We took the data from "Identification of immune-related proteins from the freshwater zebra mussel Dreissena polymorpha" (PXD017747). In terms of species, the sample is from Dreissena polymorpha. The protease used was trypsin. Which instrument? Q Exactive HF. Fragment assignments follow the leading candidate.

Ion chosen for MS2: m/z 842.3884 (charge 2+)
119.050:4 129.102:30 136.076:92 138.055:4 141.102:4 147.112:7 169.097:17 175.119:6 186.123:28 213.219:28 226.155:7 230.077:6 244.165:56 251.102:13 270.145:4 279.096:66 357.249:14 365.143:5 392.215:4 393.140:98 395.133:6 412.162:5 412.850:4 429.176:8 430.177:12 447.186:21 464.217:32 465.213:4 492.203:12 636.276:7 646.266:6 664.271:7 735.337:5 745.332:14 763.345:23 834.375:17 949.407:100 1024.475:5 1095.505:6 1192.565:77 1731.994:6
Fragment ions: 393.140 -> b3+ | 136.076 -> Imm-Y | 1192.565 -> y11+ | 279.096 -> b2+ | 244.165 -> y2+ | 129.102 -> y1-H2O+ | 169.097 -> int. PA | 251.102 -> a2+ | 430.177 -> int. PATC(cam) | 492.203 -> b4+ | 147.112 -> y1+ | 226.155 -> y2-H2O+ | 664.271 -> int. PATC(cam)SF | 230.077 -> int. DN | 1095.505 -> y10+ | 365.143 -> a3+ | 1024.475 -> y9+ | 270.145 -> int. PAT | 141.102 -> int. PA-CO
What it could be:
  YDNVPATC(cam)SFVADPK (very high)
Chemical formula: C74H110N18O25S; Calculated mass: 1682.7610 Da; Mass error: +0.7 ppm; Matched intensity: 60%; Backbone bonds with an ion: 7 of 14; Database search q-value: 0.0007; Species: Dreissena polymorpha; Stretches of unproven order: Y1-D2, T7-D13